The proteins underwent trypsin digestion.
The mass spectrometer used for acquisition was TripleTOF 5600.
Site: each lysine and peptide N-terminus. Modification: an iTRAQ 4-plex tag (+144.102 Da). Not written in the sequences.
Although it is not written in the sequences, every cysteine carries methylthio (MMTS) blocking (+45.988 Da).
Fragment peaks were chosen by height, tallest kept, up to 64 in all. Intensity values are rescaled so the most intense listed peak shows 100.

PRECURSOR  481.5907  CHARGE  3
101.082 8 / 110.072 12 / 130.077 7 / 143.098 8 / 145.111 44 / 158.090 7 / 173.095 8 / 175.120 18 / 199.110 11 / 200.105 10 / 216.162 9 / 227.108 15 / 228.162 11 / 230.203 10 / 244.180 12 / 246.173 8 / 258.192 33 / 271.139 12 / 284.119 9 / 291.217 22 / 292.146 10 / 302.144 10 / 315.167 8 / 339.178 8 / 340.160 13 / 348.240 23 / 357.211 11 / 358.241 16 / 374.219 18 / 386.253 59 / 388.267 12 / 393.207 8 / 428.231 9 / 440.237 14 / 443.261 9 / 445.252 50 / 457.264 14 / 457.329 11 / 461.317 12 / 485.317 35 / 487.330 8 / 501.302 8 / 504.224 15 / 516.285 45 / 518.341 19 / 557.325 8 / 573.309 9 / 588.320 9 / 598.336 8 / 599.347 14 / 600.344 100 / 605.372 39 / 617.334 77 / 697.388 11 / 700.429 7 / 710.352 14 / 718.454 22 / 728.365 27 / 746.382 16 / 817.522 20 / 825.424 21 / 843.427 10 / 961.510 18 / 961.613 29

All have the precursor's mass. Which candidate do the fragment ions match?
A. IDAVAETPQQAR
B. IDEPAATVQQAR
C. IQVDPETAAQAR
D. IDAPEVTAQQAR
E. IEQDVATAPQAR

Candidate C.

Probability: 0.99
Interpreted peaks: y(1)-NH3 158.090 | y(1) 175.120 | a(1) 230.203 | b(1) 258.192 | internal-AAQ 271.139 | y(3) 374.219 | b(2) 386.253 | y(4)-NH3 428.231 | y(4) 445.252 | a(3) 457.329 | b(3) 485.317 | y(5) 516.285 | b(4) 600.344 | y(6) 617.334 | b(5) 697.388 | y(7)-H2O 728.365 | y(7) 746.382 | y(8)-H2O 825.424 | y(8) 843.427